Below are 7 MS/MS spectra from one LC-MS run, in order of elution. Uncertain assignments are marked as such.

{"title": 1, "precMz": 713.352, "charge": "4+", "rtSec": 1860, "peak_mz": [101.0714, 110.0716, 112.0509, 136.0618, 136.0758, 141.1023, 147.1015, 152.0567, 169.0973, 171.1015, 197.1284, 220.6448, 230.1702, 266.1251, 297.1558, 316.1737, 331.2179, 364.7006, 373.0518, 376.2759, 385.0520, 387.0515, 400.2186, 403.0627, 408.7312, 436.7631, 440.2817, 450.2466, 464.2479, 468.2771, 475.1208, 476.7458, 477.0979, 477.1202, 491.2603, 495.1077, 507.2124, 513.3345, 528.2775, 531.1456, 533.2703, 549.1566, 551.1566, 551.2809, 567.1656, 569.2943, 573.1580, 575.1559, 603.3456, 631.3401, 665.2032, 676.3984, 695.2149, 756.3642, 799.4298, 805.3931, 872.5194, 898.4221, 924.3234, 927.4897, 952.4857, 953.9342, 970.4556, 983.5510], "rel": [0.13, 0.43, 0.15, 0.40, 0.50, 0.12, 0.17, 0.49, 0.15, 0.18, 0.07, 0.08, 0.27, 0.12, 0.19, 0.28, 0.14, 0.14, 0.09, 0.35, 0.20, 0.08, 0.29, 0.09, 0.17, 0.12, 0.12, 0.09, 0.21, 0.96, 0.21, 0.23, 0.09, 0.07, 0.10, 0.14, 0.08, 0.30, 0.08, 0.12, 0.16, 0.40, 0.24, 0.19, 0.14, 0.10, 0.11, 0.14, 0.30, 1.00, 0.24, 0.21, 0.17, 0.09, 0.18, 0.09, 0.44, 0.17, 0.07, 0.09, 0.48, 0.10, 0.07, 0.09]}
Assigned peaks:
Q immonium	101.0714
H immonium	110.0716
Y immonium	136.0758
internal PA-CO	141.1023
internal PA	169.0973
internal PV	197.1284
whole tag	230.1702
internal HQ	266.1251
internal PAQ	297.1558
b3++	316.1737
b1	331.2179
b4++	364.7006
y1	376.2759
b5++	400.2186
y5++	436.7631
a2	440.2817
b6++	464.2479
b2	468.2771
y2	513.3345
b7++	528.2775
a3	603.3456
b3	631.3401
y3	676.3984
b5	799.4298
y10++	805.3931
y5	872.5194
y12++	898.4221
b6	927.4897
y13-NH3++	953.9342
y6-NH3	983.5510
Peptide call: (+229.16)-THYPAQQGEY(+79.97)QTHQPVYHK(+229.16) (fairly confident) or (+229.16)-THYPAQQGEYQTHQPVY(+79.97)HK(+229.16) (doubtful)
Same sequence; the site is what is uncertain.
Modifications: a TMT 6/10/11-plex tag on the N-terminus, phosphorylation on Y10 and a TMT 6/10/11-plex tag on K19
Elemental formula: C120[13C]8H187N32[15N]2O38P
Monoisotopic mass: 2849.3692 Da
Source protein: BAG family molecular chaperone regulator 3 (BAG3, O95817)
Residues: 231-249
Protein's organism: Homo sapiens
Precursor neutral mass: 2849.379 Da

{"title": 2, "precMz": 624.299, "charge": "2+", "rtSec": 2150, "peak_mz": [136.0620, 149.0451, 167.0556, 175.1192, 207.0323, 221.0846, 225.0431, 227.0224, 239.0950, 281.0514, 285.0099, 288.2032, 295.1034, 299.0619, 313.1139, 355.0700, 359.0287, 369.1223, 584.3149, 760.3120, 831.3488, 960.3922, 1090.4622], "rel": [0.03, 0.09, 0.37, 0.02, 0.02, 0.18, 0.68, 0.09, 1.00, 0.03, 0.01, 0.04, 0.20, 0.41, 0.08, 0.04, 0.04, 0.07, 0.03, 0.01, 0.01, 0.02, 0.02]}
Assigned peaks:
y1	175.1192
y2	288.2032
b4	760.3120
b5	831.3488
b6	960.3922
Peptide call: (+229.16)-Y(+79.97)SEAAELR (leaning) or (+229.16)-YS(+79.97)EAAELR (doubtful)
Same sequence; the site is what is uncertain.
Source protein: PALM2-AKAP2 fusion protein (PALM2AKAP2, Q9Y2D5)
Residues: 915-922
Protein's organism: Homo sapiens
Precursor neutral mass: 1246.583 Da

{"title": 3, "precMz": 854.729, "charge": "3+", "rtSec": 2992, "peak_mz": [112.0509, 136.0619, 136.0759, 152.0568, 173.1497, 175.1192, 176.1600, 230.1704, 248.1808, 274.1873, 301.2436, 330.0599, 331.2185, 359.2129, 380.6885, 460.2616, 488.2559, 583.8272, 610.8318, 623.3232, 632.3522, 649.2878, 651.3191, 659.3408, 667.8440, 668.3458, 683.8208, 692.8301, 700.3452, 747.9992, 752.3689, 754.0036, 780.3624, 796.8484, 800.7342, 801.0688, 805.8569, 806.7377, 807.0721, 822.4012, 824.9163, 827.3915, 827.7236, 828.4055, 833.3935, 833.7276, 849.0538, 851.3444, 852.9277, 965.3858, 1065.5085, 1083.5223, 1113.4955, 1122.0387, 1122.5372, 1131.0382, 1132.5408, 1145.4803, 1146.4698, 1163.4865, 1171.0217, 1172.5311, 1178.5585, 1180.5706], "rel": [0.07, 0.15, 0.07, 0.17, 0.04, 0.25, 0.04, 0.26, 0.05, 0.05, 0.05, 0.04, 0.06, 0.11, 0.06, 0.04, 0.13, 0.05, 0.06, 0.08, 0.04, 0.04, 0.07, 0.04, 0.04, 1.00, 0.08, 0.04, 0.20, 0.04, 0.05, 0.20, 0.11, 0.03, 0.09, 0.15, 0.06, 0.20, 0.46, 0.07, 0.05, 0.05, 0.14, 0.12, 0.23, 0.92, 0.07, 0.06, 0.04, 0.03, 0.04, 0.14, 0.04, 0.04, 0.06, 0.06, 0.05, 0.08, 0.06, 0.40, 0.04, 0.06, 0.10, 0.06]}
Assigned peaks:
Y immonium	136.0759
y1	175.1192
whole tag	230.1704
y2	274.1873
a1	331.2185
b1	359.2129
a2	460.2616
b2	488.2559
a3	623.3232
b3	651.3191
b7++	700.3452
a4	752.3689
b4	780.3624
parent-CH4SO+++	833.3935
parent-NH3+++	849.0538
y6	851.3444
y7	965.3858
y9-H2O	1145.4803
y9-NH3	1146.4698
y9	1163.4865
Peptide call: (+229.16)-EEYEM(+15.99)K(+229.16)DPTNGYY(+79.97)NVR (tentative) or (+229.16)-EEYEM(+15.99)K(+229.16)DPTNGY(+79.97)YNVR (tentative)
Same sequence; the site is what is uncertain.
Source protein: Kin of IRRE-like protein 1 (KIRREL1, Q96J84)
Residues: 594-609
Protein's organism: Homo sapiens
Precursor neutral mass: 2561.165 Da

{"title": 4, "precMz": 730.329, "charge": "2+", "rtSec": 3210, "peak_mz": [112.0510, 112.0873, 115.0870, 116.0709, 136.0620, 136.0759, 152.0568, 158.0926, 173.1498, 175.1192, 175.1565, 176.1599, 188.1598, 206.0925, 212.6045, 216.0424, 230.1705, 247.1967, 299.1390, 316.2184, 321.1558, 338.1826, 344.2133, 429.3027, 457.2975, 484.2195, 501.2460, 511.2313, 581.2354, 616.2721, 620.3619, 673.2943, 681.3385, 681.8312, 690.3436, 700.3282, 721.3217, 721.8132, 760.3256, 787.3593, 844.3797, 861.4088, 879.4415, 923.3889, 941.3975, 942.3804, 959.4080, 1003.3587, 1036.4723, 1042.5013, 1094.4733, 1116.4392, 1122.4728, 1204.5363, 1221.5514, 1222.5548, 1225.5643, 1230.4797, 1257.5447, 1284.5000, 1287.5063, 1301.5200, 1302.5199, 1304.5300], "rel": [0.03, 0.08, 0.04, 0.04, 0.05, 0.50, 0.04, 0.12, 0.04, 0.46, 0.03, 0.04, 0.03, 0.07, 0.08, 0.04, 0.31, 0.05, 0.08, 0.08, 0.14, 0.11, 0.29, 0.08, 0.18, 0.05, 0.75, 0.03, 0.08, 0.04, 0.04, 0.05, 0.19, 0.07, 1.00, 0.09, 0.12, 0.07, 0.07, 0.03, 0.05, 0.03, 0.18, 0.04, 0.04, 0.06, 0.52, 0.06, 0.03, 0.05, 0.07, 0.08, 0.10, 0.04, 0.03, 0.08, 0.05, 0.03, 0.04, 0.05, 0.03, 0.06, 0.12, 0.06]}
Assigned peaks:
R-NH3 immonium	112.0873
Y immonium	136.0759
y1-NH3	158.0926
y1	175.1192
Y(ph) immonium	216.0424
whole tag	230.1705
a1	316.2184
y2-NH3	321.1558
y2	338.1826
b1	344.2133
a2	429.3027
b2	457.2975
y3-NH3	484.2195
y3	501.2460
y4	616.2721
y5	673.2943
parent-H3PO4++	681.3385
b3	700.3282
parent-H2O++	721.3217
parent-NH3++	721.8132
y6	760.3256
b4	787.3593
b5	844.3797
b6-H2O	941.3975
b6-NH3	942.3804
b6	959.4080
y7	1003.3587
a7	1094.4733
y8	1116.4392
b7	1122.4728
Peptide call: (+229.16)-NLY(+79.97)SGDYYR (confident)
Modifications: a TMT 6/10/11-plex tag on the N-terminus and phosphorylation on Y3
Elemental formula: C60[13C]4H92N14[15N]O22P
Monoisotopic mass: 1458.6384 Da
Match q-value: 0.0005
Source protein: Discoidin domain-containing receptor 2 (DDR2, Q16832)
Residues: 734-742
Protein's organism: Homo sapiens
Precursor neutral mass: 1458.643 Da

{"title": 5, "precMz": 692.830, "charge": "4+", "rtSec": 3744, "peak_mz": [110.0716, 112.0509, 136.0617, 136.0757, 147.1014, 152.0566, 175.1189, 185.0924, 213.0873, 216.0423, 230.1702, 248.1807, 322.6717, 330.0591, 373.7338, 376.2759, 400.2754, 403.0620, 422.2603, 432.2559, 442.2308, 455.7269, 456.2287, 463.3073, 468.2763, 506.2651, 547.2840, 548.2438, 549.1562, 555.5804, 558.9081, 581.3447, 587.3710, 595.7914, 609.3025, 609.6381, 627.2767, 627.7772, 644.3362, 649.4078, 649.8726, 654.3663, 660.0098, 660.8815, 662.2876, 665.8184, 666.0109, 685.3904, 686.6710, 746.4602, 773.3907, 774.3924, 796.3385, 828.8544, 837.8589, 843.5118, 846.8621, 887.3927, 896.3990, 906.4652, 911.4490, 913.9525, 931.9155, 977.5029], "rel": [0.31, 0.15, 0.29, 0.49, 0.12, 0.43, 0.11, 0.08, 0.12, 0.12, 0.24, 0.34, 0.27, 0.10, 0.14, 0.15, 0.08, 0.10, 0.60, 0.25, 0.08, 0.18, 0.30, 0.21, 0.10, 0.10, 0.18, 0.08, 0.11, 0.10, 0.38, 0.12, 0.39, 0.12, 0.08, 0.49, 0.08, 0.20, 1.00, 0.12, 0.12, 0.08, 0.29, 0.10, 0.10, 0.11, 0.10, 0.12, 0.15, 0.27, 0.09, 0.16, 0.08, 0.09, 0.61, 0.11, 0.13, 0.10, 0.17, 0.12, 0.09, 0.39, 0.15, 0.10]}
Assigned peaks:
H immonium	110.0716
Y immonium	136.0757
y1	175.1189
Y(ph) immonium	216.0423
whole tag	230.1702
y6++	322.6717
y4	432.2559
b2	468.2763
y5	547.2840
b8++	595.7914
y6	644.3362
b10-H2O++	665.8184
b11++	796.3385
b12-H2O++	837.8589
b12++	846.8621
b13-H2O++	887.3927
b13++	896.3990
y8	906.4652
b14++	931.9155
y9	977.5029
Peptide call: (+229.16)-THIQDNHDGTY(+79.97)TVAYVPDVTGR (fairly confident)
Modifications: a TMT 6/10/11-plex tag on the N-terminus and phosphorylation on Y11
Elemental formula: C114[13C]4H180N32[15N]O42P
Monoisotopic mass: 2767.2806 Da
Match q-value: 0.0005
Source protein: Filamin-A (FLNA, P21333)
Residues: 1594-1615
Protein's organism: Homo sapiens
Precursor neutral mass: 2767.291 Da

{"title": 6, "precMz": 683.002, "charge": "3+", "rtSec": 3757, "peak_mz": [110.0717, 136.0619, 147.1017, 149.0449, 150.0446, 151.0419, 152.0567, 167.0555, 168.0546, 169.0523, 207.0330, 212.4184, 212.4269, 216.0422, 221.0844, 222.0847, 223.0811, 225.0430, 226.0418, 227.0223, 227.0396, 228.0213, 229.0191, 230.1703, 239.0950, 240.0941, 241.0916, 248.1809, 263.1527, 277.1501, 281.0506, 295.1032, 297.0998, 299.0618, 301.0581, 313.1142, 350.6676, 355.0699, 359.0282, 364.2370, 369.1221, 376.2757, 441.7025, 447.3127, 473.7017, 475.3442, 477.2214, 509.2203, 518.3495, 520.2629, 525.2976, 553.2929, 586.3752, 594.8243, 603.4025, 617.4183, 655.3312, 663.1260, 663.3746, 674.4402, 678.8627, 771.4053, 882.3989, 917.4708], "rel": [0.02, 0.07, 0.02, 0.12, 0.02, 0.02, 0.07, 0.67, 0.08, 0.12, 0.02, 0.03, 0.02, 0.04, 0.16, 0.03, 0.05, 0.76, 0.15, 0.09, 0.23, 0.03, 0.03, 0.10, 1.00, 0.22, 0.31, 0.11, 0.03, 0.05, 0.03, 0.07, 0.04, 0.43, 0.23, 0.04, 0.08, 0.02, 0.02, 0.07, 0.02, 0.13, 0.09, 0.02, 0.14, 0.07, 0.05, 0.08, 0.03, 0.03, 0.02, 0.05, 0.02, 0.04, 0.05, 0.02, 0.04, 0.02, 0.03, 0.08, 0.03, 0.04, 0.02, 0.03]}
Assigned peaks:
H immonium	110.0717
Y(ph) immonium	216.0422
whole tag	230.1703
b3++	277.1501
b4++	350.6676
y1	376.2757
b6++	473.7017
y2	475.3442
b7++	509.2203
a3	525.2976
b3	553.2929
y3-NH3	586.3752
y3	603.4025
y4	674.4402
b6-CH4SO	882.3989
y5	917.4708
Peptide call: (+229.16)-EGHM(+15.99)MDALY(+79.97)AQVK(+229.16) (leaning) or (+229.16)-EGHMM(+15.99)DALY(+79.97)AQVK(+229.16) (doubtful)
Same sequence; the site is what is uncertain.
Source protein: Partitioning defective 3 homolog (PARD3, Q8TEW0)
Residues: 1119-1131
Protein's organism: Homo sapiens
Precursor neutral mass: 2045.984 Da

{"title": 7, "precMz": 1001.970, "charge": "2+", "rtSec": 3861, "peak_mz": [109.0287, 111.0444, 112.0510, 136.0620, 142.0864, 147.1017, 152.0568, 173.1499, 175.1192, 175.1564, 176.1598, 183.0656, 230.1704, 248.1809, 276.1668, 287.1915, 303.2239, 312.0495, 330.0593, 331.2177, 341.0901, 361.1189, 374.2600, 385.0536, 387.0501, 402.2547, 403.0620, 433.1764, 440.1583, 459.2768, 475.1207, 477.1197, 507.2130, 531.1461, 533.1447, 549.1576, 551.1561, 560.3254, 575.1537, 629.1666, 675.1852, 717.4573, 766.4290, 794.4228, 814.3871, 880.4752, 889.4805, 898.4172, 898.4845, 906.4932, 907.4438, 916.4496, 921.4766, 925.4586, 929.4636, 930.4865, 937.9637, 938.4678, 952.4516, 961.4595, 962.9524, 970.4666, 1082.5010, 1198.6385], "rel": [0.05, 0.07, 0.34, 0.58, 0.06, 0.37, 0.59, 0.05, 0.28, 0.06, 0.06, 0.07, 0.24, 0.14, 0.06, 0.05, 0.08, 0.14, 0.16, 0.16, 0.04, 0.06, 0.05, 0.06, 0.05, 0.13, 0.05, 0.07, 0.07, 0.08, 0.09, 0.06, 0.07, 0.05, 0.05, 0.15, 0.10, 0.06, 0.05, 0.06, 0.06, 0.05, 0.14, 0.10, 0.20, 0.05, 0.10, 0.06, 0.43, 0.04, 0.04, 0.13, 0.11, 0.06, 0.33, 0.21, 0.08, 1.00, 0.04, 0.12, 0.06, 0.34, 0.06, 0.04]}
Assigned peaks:
y1	175.1192
whole tag	230.1704
y2	276.1668
a1	303.2239
b1	331.2177
a2	374.2600
b2	402.2547
b3	459.2768
b4	560.3254
a6	766.4290
b6	794.4228
y6	814.3871
Peptide call: (+229.16)-TAGTSFM(+15.99)M(+15.99)TPY(+79.97)VVTR (fairly confident)
Modifications: a TMT 6/10/11-plex tag on the N-terminus, oxidation on M7, oxidation on M8 and phosphorylation on Y11
Elemental formula: C81[13C]4H137N19[15N]O29PS2
Monoisotopic mass: 2001.9144 Da
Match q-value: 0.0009
Precursor neutral mass: 2001.925 Da

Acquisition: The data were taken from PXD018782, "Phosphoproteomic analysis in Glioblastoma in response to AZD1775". Taxonomy: Homo sapiens. Experimental condition: strain: patient-derived xenograft line GBM22; material: glioblastoma xenograft tumour tissue; health: glioblastoma; method: TMT6plex labelling. Proteins were proteolysed with trypsin. Note that fragmentation was by HCD.